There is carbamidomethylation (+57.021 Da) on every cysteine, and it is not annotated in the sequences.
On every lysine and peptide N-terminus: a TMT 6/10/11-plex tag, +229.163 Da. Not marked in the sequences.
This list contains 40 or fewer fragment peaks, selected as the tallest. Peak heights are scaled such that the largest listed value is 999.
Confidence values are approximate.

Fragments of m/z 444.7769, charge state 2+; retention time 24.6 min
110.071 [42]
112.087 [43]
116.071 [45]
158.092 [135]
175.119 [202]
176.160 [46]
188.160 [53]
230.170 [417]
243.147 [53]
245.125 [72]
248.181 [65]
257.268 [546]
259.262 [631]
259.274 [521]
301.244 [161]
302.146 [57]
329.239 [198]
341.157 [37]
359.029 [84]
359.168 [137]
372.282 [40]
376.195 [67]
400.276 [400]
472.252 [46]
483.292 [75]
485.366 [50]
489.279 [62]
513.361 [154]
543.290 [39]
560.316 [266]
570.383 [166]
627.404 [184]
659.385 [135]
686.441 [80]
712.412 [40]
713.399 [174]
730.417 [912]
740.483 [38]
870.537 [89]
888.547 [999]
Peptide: VAIGGSR (confidence 99%)
Mods: only the fixed ones; Monoisotopic mass: 887.5392 Da; Precursor mass error: +0.1 ppm; Explained intensity: 51%; Bond coverage: 6 of 6; Source protein: Uncharacterized protein YjjA (yjjA, O34394); Position in protein: 10-16; Taxon: Bacillus subtilis; Measured neutral mass: 887.539 Da
Ion assignments: y(1) at 175.119 | y(4) at 376.195 | y(5) at 489.279 | y(6) at 560.316 | b(1) at 329.239 | b(2) at 400.276 | b(3) at 513.361 | b(4) at 570.383 | b(5) at 627.404 | y(1)-NH3 at 158.092 | y(2)-NH3 at 245.125 | y(3)-NH3 at 302.146 | y(4)-NH3 at 359.168 | y(5)-NH3 at 472.252 | y(6)-NH3 at 543.290 | a(1) at 301.244 | a(2) at 372.282 | a(3) at 485.366 | p at 888.547 | R-NH3 immonium at 112.087 | intact tag at 230.170

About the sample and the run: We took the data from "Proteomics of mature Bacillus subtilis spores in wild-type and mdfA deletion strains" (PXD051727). Sampled organism(s): Bacillus subtilis PY79. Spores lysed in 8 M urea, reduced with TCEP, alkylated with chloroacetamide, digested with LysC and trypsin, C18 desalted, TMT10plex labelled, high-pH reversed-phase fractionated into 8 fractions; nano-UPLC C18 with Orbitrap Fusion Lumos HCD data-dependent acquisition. Sample conditions: strain: PY79; material: mature spores; extract: high pH reversed-phase peptide fraction; fraction: 5. Digested with trypsin.